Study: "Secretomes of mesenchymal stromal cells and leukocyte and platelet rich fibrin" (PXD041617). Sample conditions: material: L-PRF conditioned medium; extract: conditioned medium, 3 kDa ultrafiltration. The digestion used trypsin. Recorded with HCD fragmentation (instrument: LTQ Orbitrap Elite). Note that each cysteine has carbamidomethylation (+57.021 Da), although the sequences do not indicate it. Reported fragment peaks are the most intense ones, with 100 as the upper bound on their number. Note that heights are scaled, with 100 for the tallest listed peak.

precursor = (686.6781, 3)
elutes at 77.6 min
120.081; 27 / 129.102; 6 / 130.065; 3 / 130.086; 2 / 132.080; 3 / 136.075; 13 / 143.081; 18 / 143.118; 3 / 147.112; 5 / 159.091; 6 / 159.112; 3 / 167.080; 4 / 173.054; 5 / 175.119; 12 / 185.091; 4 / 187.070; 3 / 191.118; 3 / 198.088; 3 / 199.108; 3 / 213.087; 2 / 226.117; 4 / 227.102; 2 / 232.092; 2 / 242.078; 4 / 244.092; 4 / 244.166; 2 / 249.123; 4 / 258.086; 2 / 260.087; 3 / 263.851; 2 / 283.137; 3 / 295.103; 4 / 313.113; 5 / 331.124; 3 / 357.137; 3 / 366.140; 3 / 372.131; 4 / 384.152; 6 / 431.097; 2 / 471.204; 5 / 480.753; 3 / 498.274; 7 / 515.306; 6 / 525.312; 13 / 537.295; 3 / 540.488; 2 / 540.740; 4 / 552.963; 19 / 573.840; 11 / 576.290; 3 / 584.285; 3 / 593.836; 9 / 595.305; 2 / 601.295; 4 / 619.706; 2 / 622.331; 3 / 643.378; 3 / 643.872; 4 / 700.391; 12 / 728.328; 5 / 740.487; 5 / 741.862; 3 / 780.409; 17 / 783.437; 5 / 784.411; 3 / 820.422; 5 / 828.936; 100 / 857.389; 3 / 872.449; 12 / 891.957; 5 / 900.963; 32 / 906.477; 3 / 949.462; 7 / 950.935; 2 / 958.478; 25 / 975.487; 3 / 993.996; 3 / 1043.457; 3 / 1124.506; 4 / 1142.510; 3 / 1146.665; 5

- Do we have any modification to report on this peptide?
  Negative.

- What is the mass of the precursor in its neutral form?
  (m/z − 1.00728) × 3 = 2057.012 Da.

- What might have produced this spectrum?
  AADGSPCNVLLCSVVPSRR
P(correct): 0.99

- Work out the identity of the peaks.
  175.119 y1; 515.306 y4; 480.753 y8²⁺; 537.295 y9²⁺; 593.836 y10²⁺; 643.378 y11²⁺; 700.391 y12²⁺; 780.409 y13²⁺; 828.936 y14²⁺; 872.449 y15²⁺; 900.963 y16²⁺; 958.478 y17²⁺; 993.996 y18²⁺; 143.081 b2; 498.274 y4-NH3; 783.437 y7-NH3; 820.422 y14-NH3²⁺; 891.957 y16-H2O²⁺; 949.462 y17-H2O²⁺; 384.152 b5-H2O; 167.080 internal-SP-H2O; 173.054 internal-DG; 185.091 internal-SP; 187.070 internal-AD; 242.078 internal-DGS-H2O; 244.092 internal-ADG; 260.087 internal-DGS; 331.124 internal-ADGS; 357.137 internal-DGSP; 372.131 internal-PCN; 471.204 internal-PCNV; 584.285 internal-PCNVL

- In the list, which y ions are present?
  y1, y4, y8, y9, y10, y11, y12, y13, y14, y15, y16, y17 and y18.